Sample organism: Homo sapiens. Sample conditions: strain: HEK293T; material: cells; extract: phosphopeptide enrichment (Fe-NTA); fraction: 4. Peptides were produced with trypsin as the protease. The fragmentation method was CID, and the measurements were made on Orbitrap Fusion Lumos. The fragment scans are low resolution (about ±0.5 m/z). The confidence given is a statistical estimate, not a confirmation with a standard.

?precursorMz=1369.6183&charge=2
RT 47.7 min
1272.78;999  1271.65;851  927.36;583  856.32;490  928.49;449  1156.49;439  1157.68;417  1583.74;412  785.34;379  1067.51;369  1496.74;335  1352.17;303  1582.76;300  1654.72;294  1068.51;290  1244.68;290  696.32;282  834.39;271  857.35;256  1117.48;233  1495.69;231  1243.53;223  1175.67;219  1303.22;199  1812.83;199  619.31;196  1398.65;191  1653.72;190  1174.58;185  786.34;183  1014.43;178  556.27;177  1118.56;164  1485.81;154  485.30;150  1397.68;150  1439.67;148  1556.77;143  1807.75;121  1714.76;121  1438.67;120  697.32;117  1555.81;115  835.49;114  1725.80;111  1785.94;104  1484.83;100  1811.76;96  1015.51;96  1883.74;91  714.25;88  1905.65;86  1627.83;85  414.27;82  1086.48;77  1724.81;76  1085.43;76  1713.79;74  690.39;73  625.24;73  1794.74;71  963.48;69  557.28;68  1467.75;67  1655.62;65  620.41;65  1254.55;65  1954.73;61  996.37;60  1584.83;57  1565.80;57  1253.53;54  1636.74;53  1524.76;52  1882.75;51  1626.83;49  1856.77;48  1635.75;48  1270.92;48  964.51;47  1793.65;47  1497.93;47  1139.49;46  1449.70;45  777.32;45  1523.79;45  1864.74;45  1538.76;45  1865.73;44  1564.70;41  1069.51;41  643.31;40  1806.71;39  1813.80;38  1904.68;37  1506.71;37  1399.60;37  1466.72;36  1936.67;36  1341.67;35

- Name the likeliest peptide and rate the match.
  [+42.0106]-AASAAAASAAAASAASGS[+79.9663]PGPGEGSAGGEK[+229.1629]
Assignment confidence: 99%
Lower-ranked matches: none

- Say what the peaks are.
  y4	619.31
y5	690.39
y6	777.32
y7	834.39
y8	963.48
y10	1117.48
y11	1174.58
y12	1271.65
y13	1438.67
y14	1495.69
y15	1582.76
y16	1653.72
y17	1724.81
y18	1811.76
y19	1882.75
b5	414.27
b6	485.30
b7	556.27
b8	643.31
b9	714.25
b10	785.34
b11	856.32
b12	927.36
b13	1014.43
b14	1085.43
b15	1156.49
b16	1243.53
b23	1904.68
y12-H2O	1253.53
y12-NH3	1254.55
y14-H3PO4	1397.68
y16-H3PO4	1555.81
y16-H2O	1635.75
y16-NH3	1636.74
y17-H3PO4	1626.83
y18-H3PO4	1713.79
y18-H2O	1793.65
y18-NH3	1794.74
y19-H2O	1864.74
b8-H2O	625.24
b9-H2O	696.32
b13-H2O	996.37
b14-H2O	1067.51
b15-NH3	1139.49
b19-H3PO4	1466.72
b20-H3PO4	1523.79
b23-H3PO4	1806.71
b7 isotope	557.28
y4 isotope	620.41
b9-H2O isotope	697.32
b10 isotope	786.34
y7 isotope	835.49
b11 isotope	857.35
y8 isotope	964.51
b13 isotope	1015.51
b14-H2O isotope	1068.51
y10 isotope	1118.56
b20-H3PO4 isotope	1524.76

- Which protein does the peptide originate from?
  Transcription intermediary factor 1-beta (TRIM28, Q13263), residues 2 to 31.

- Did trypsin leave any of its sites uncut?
  Count: 0.

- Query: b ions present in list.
  b5, b6, b7, b8, b9, b10, b11, b12, b13, b14, b15, b16 and b23.

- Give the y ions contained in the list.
  y4, y5, y6, y7, y8, y10, y11, y12, y13, y14, y15, y16, y17, y18 and y19.